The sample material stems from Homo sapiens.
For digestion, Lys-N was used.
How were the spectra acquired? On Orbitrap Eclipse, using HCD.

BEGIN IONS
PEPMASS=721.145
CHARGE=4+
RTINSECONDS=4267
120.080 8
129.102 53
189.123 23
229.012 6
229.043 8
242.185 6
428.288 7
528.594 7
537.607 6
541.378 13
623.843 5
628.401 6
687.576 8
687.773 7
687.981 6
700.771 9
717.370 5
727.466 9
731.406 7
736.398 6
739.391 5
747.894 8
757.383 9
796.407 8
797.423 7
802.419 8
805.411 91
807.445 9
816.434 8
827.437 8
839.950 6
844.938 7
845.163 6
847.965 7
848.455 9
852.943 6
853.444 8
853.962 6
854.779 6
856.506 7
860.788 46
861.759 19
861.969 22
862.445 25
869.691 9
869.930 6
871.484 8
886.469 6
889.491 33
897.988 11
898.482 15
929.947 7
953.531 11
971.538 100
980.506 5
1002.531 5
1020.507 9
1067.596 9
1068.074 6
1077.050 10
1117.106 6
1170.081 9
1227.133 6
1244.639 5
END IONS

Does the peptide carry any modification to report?
No modifications to list.

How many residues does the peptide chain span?
Residue count: 27.

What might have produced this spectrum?
KLSVISVEDPPQRTAGVKVETTEDLVA [99%]

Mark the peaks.
189.123,y2
242.185,b2
428.288,b4
628.401,b6
727.466,b7
839.950,b16^2+
856.506,b8
860.788,b24^3+
889.491,b17^2+
898.482,b25^3+
953.531,b18^2+
971.538,b9
1067.596,b20^2+

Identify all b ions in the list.
b2, b4, b6, b7, b8, b9, b16, b17, b18, b20, b24 and b25.

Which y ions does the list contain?
y2.

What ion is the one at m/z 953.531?
You are looking at b18^2+ at m/z 953.531, which corresponds to the first 18 residues (KLSVISVEDPPQRTAGVK), charge 2+.